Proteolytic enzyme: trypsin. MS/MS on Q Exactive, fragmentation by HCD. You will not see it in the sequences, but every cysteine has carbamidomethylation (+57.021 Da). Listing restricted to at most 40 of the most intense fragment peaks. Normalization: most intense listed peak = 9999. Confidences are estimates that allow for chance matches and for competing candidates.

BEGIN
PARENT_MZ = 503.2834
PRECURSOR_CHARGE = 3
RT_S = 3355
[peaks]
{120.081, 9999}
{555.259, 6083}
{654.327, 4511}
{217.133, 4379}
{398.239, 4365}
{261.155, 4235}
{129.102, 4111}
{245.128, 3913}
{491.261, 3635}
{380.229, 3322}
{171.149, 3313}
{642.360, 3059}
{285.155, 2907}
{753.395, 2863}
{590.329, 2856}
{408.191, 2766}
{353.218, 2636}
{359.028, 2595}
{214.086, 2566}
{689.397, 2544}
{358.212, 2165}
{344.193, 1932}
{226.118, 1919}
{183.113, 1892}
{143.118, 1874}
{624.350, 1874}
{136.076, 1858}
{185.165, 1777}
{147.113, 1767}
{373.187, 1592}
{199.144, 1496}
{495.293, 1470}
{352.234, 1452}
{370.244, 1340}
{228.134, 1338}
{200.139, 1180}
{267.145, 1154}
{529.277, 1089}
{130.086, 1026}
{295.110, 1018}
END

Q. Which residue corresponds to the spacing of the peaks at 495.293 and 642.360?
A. The difference is 147.067, which corresponds to phenylalanine (F), residue mass 147.068.

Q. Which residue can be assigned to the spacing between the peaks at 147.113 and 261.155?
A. The peaks are 114.042 apart, matching asparagine (N) with residue mass 114.043.

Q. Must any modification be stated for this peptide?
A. Yes, it is modified: oxidation on M11.

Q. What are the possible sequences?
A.
1. QVGIPFIVVFM(+15.99)NK (near certain)

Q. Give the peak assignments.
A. immonium F = 120.081, y(1)-H2O = 129.102, y(1)-NH3 = 130.086, y(1) = 147.113, internal VV-CO = 171.149, internal VV = 199.144, a(2) = 200.139, internal PF-CO = 217.133, b(2) = 228.134, internal PF = 245.128, y(2) = 261.155, b(3)-H2O = 267.145, b(3) = 285.155, internal FM(+15.99) = 295.110, y(3)-CH4SO = 344.193, internal IPF = 358.212, a(4) = 370.244, b(4)-H2O = 380.229, b(4) = 398.239, y(3) = 408.191, y(4)-CH4SO = 491.261, b(5) = 495.293, y(4) = 555.259, y(5)-CH4SO = 590.329, b(6)-H2O = 624.350, b(6) = 642.360, y(5) = 654.327, y(6)-CH4SO = 689.397, y(6) = 753.395

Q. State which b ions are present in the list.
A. b2, b3, b4, b5 and b6.

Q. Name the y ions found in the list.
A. y1, y2, y3, y4, y5 and y6.

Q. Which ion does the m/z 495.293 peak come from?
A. m/z 495.293 is b(5): the first 5 residues (QVGIP), charge 1+.

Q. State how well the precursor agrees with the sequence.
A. The calculated value is m/z 503.2829, and the resulting error is +1.0 ppm.